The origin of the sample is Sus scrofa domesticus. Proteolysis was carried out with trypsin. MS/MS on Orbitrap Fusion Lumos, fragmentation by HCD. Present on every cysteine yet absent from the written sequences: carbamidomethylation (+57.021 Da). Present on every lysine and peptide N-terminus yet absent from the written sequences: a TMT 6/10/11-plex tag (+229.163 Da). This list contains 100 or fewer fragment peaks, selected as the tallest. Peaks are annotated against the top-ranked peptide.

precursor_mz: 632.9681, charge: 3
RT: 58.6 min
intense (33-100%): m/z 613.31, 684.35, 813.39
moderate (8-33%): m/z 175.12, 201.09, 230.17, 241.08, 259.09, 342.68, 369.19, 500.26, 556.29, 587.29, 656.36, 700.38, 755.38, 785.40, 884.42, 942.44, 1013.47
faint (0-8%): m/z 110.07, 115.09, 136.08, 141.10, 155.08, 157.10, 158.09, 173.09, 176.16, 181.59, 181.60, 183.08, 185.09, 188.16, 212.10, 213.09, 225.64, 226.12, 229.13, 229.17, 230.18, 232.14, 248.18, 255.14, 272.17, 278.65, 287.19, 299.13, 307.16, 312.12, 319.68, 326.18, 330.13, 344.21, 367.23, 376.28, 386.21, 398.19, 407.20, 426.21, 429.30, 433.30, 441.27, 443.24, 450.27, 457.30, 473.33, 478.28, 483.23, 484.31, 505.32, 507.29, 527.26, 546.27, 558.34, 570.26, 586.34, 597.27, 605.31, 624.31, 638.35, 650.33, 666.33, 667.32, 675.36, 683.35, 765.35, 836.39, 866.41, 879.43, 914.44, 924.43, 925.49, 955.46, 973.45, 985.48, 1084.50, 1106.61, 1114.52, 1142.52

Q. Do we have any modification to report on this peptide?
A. No, none to report.

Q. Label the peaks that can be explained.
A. 175.12 y1, 232.14 y2, 386.21 y4, 443.24 y5, 500.26 y6, 587.29 y7, 342.68 y8^2+, 755.38 y9, 884.42 y10, 955.46 y11, 1084.50 y12, 287.19 b1, 441.27 b3, 556.29 b4, 613.31 b5, 684.35 b6, 813.39 b7, 942.44 b8, 1013.47 b9, 1142.52 b10, 158.09 y1-NH3, 369.19 y4-NH3, 426.21 y5-NH3, 483.23 y6-NH3, 570.26 y7-NH3, 667.32 y8-NH3, 866.41 y10-H2O, 666.33 b6-H2O, 924.43 b8-H2O, 656.36 a6, 785.40 a7, 914.44 a8, 985.48 a9, 1114.52 a10, 155.08 int. PG, 157.10 int. PS-CO, 173.09 int. AE-CO, 183.08 int. AE-H2O, 185.09 int. PS, 201.09 int. AE, 212.10 int. GGP, 241.08 int. EE-H2O, 259.09 int. EE, 299.13 int. PSGG, 312.12 int. AEE-H2O, 330.13 int. AEE, 230.17 intact tag

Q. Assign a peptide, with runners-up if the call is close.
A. GPGDGAEEAEAPSGGPGGR
Conf.: 99%

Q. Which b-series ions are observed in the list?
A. b1, b3, b4, b5, b6, b7, b8, b9 and b10.

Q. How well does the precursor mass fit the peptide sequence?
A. Calculated m/z: 632.9677; error: +0.6 ppm.